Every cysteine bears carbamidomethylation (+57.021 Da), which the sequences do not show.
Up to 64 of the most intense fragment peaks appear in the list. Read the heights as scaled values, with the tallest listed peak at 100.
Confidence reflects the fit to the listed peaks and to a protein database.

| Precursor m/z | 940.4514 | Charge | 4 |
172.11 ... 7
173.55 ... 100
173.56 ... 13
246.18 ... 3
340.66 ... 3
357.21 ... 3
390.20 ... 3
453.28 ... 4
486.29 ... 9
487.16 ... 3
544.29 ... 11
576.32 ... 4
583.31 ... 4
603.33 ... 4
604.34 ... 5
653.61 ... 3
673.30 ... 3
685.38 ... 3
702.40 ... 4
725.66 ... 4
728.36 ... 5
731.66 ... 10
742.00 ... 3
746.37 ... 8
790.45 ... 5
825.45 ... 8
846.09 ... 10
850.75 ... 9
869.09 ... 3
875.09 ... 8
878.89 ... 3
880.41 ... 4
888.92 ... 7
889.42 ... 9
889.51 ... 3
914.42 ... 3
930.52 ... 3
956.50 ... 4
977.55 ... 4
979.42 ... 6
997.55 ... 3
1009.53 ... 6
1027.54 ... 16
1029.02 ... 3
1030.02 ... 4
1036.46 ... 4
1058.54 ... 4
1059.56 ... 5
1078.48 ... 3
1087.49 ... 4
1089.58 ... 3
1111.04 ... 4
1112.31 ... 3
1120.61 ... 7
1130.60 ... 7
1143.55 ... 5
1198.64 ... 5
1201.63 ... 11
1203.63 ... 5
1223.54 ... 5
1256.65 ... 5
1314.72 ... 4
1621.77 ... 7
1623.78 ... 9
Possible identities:
* GPSHTSNPTHQEAPAENSDITCLLAAEDLVDIEVK [90%]
Modified residues: only the fixed ones
Calculated mass: 3757.7741 Da
Precursor mass error: +0.6 ppm
Explained intensity: 12%
Backbone bonds with an ion: 9 of 34
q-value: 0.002
Protein match: E3 ISG15--protein ligase Herc6 (Herc6, F2Z461)
Protein positions: 314-348
Taxon: Mus musculus
Peak labels: 1201.63 is y11+; 1130.60 is y10+; 979.42 is b19++; 1059.56 is y9+; 1314.72 is y12+; 603.33 is y5+; 702.40 is y6+; 930.52 is y8+; 246.18 is y2+; 685.38 is y6-NH3+; 357.21 is y3-H2O+

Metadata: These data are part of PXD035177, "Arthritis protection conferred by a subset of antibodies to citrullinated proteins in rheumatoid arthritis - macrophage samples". The sample is from Mus musculus. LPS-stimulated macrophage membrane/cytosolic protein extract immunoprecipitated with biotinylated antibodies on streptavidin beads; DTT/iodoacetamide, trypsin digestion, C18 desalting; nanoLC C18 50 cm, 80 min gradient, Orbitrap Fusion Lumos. Peptides were generated by digestion with trypsin. The mass spectrometer used was Orbitrap Fusion Lumos, with HCD as the fragmentation method.